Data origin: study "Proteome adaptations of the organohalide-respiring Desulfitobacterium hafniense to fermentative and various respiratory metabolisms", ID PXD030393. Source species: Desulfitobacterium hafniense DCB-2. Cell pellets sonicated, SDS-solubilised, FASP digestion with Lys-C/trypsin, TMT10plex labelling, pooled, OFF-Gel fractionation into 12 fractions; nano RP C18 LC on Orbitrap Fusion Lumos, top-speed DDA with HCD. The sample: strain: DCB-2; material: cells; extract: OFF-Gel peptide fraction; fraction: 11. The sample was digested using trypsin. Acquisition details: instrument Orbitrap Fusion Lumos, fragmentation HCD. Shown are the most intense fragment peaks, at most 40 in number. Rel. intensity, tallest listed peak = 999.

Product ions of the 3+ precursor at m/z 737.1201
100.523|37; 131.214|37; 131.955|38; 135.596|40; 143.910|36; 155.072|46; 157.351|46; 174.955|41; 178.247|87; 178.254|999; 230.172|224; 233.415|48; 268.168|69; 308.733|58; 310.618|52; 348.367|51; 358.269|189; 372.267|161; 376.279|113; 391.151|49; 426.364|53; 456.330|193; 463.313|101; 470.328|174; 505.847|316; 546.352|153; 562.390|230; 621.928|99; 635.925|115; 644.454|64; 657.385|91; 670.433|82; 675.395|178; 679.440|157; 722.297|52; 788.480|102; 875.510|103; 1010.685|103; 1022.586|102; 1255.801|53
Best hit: (+229.16)-GK(+229.16)VPVALFSLEM(+15.99)SK(+229.16), confident
Formula: C93[13C]12H176N19[15N]3O26S; Matched intensity: 55%; Backbone bonds with an ion: 9 of 13; Organism: Desulfitobacterium hafniense; Residues whose order the peaks leave open: G1-K2, P4-V5, L10-M12
Peak identities: 230.17: tag ion, 268.17: internal-PVA, 358.27: y1-H2O, 372.27: b3++, 376.28: y1, 463.31: y2, 470.33: b5++, 505.85: b6++, 546.35: y3-CH4SO, 562.39: b7++, 635.93: b8++, 644.45: b2, 670.43: b9-H2O++, 675.40: y4-CH4SO, 679.44: b9++, 788.48: y5-CH4SO, 875.51: y6-CH4SO, 1010.69: b6, 1022.59: y7-CH4SO